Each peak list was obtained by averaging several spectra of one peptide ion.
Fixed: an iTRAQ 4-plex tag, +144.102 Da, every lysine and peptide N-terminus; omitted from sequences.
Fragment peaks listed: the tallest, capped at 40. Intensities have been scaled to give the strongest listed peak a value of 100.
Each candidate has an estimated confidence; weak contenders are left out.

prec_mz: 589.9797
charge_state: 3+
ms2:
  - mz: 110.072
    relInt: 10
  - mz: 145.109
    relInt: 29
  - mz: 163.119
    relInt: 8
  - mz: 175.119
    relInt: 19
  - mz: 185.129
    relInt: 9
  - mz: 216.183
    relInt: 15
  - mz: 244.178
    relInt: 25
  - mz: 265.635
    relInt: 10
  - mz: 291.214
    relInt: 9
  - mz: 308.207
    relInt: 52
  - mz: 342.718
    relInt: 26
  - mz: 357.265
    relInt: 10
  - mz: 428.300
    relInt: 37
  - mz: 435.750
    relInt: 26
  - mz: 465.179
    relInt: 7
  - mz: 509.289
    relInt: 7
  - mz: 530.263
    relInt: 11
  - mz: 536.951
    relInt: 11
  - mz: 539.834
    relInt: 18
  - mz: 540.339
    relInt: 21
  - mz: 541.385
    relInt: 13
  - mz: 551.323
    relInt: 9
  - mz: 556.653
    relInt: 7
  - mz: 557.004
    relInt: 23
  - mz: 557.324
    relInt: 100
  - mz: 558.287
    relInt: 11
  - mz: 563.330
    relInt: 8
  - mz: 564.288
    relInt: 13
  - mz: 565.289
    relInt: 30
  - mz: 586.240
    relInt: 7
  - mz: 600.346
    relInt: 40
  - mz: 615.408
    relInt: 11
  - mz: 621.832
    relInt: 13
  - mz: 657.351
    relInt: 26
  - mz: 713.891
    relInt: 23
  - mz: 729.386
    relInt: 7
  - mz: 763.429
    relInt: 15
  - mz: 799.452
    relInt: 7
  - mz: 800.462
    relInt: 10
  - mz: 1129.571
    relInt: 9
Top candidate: VIAISGDADS(ph)PAKR 99%
Mods: phosphorylation on S10
Monoisotopic mass: 1766.9171 Da
Explained intensity: 66%
Cleavages seen: 7 of 13
Organism: Mus musculus
Peak annotations: 175.119 -> y1, 615.408 -> y4, 308.207 -> y4^2, 244.178 -> b1, 357.265 -> b2, 428.300 -> b3, 541.385 -> b4, 800.462 -> b7, 342.718 -> y5-H3PO4^2, 799.452 -> y6-H3PO4, 435.750 -> y7-H3PO4^2, 1129.571 -> y10-H3PO4, 565.289 -> y10-H3PO4^2, 621.832 -> y11-H3PO4^2, 657.351 -> y12-H3PO4^2, 713.891 -> y13-H3PO4^2, 216.183 -> a1, 557.324 -> precursor-H3PO4^3, 185.129 -> int(IA), 145.109 -> cleaved tag

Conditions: Source species: Mus musculus. Method used for fragmentation: HCD.